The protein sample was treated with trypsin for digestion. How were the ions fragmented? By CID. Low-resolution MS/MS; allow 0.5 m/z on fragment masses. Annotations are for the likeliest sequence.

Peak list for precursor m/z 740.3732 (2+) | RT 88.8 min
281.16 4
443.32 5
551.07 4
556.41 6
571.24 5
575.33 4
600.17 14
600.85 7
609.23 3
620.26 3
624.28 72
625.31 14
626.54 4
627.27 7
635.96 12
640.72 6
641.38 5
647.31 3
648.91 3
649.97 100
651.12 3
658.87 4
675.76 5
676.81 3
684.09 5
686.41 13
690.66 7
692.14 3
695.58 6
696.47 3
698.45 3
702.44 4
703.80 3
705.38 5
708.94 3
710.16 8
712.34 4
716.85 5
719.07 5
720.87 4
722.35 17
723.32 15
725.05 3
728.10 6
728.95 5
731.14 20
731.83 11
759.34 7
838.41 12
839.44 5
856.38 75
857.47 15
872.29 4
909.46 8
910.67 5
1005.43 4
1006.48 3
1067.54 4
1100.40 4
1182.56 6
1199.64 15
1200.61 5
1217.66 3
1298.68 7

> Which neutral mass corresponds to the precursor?
Mass (neutral) 1478.732 Da, computed as (m/z − 1.00728) × 2.

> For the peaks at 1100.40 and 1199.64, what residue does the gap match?
The residue mass of valine (V) is 99.07, which matches the gap of 99.24.

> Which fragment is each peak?
y2 at 281.16, b6 at 571.24, y5 at 624.28, y5+i at 625.31, b7 at 686.41, parent-18^2 at 731.14, b9-18 at 838.41, b9-18+i at 839.44, b9 at 856.38, b9+i at 857.47, y8 at 909.46, y10 at 1067.54, b11 at 1100.40, y11 at 1182.56, b12 at 1199.64, b12+i at 1200.61, b13 at 1298.68

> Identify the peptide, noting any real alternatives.
AIIDSADGLPM(ox)VVY (0.99)

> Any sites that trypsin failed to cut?
No, none.

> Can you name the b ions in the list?
b6, b7, b9, b11, b12 and b13.

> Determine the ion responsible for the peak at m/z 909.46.
The peak at m/z 909.46 is y8: the last 8 residues (DGLPMVVY), charge 1+.